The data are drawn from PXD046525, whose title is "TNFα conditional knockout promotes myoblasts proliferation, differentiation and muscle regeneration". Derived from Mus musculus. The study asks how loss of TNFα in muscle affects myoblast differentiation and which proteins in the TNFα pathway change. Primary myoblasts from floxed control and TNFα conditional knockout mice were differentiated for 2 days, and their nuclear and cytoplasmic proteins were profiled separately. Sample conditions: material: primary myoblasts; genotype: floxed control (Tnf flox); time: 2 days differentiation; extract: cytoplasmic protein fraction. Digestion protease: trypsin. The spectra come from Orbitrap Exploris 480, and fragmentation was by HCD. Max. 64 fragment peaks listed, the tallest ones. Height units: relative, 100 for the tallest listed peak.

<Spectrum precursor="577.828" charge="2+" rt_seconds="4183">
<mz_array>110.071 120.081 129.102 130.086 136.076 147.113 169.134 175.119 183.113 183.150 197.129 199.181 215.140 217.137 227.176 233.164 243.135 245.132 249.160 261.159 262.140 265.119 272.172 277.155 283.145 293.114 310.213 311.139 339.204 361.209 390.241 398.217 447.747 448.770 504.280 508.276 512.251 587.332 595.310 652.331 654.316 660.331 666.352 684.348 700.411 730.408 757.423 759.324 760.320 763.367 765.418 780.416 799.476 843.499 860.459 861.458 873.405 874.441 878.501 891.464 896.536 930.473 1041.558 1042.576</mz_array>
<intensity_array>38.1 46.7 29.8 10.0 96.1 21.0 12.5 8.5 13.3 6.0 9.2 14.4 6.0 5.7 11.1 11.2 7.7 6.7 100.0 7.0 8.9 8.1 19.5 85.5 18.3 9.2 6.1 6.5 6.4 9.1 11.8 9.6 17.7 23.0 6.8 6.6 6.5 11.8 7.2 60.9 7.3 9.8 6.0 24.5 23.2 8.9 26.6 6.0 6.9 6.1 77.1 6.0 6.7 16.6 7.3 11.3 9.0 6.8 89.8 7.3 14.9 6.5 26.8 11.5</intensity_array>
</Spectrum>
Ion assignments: 147.113: y1, 262.140: y2, 361.209: y3, 508.276: y4, 595.310: y5, 652.331: y6, 765.418: y7, 878.501: y8, 1041.558: y9, 277.155: b2, 390.241: b3, 129.102: y1-18, 130.086: y1-17, 249.160: a2, 199.181: II-28 internal, 227.176: II internal, 120.081: immonium F, 136.076: immonium Y
Call: IYIIGSFVDK (almost certain)
Mods: none
Molecular formula: C56H87N11O15
Share of listed intensity explained: 58%
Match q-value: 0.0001
Organism: Mus musculus
Neutral mass: 1153.641 Da